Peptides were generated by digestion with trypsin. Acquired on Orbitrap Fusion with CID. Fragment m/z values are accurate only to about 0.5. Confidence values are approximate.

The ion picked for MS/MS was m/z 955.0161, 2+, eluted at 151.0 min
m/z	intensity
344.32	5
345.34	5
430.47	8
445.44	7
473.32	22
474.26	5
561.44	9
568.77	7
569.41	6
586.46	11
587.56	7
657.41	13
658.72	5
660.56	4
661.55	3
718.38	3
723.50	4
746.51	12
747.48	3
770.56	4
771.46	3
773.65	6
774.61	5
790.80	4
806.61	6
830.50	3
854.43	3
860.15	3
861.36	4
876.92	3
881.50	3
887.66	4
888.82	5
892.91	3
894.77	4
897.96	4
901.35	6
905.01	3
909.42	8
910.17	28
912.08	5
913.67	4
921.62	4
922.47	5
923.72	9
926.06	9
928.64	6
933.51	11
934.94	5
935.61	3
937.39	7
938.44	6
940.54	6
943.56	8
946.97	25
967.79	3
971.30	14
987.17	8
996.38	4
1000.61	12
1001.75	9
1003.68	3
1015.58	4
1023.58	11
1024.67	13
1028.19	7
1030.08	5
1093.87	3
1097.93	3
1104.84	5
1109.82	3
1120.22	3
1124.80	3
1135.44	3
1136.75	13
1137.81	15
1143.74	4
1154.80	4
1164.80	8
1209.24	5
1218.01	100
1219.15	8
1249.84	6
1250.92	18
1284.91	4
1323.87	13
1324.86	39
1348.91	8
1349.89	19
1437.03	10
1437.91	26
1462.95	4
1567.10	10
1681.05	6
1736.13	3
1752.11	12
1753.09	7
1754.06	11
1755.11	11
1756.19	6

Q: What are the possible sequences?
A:
1. [+229.1629]-NEIC[+57.0215]YNILVLC[+57.0215]LR [0.99]

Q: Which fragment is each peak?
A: 344.32 (b1); 445.44 (a2); 473.32 (b2); 474.26 (b2 13C); 561.44 (y4); 569.41 (b3-NH3); 586.46 (b3); 660.56 (y5); 746.51 (b4); 747.48 (b4 13C); 773.65 (y6); 881.50 (a5); 909.42 (b5); 946.97 (parent-NH3(2+)); 1000.61 (y8); 1001.75 (y8 13C); 1023.58 (b6); 1136.75 (b7); 1249.84 (b8); 1323.87 (y10); 1348.91 (b9); 1437.03 (y11)

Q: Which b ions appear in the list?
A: b1, b2, b3, b4, b5, b6, b7, b8 and b9.

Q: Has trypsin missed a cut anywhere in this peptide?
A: Missed cleavages: none.

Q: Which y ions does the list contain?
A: y4, y5, y6, y8, y10 and y11.

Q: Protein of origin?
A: Atypical kinase COQ8A, mitochondrial (Coq8a, Q60936), residues 462 to 474.